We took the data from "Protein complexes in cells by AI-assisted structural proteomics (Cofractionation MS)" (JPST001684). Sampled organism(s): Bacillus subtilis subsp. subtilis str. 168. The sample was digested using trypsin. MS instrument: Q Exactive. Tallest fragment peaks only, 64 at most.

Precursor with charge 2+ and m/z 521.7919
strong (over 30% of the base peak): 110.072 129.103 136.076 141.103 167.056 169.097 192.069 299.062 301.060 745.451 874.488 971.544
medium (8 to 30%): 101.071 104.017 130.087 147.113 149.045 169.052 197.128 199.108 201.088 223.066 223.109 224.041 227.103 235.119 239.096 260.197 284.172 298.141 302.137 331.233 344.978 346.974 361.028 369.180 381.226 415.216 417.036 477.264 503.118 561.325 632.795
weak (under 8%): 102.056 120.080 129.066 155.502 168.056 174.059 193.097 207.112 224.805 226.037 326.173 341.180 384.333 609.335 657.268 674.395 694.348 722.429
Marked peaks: 102.056 -> imm(E), 129.103 -> y1-H2O, 130.087 -> y1-NH3, 141.103 -> a2, 147.113 -> y1, 169.097 -> b2, 260.197 -> y2, 298.141 -> b3, 302.137 -> internal-TEA, 331.233 -> y3, 341.180 -> a4, 369.180 -> b4, 415.216 -> internal-EAIT, 477.264 -> y9-H2O(2+), 561.325 -> y5, 694.348 -> b7-H2O, 745.451 -> y7, 874.488 -> y8, 971.544 -> y9
Ranking:
* APEAITEALK, probability 99%
PTMs: none
Chemical formula: C46H79N11O16
Precursor mass error: -1.3 ppm
Matched intensity: 36%
Bond coverage: 8 of 9
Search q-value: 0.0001
Protein match: Cystathionine beta-lyase PatB (patB, Q08432)
Position in protein: 41-50
Protein's organism: Bacillus subtilis
Neutral mass: 1041.569 Da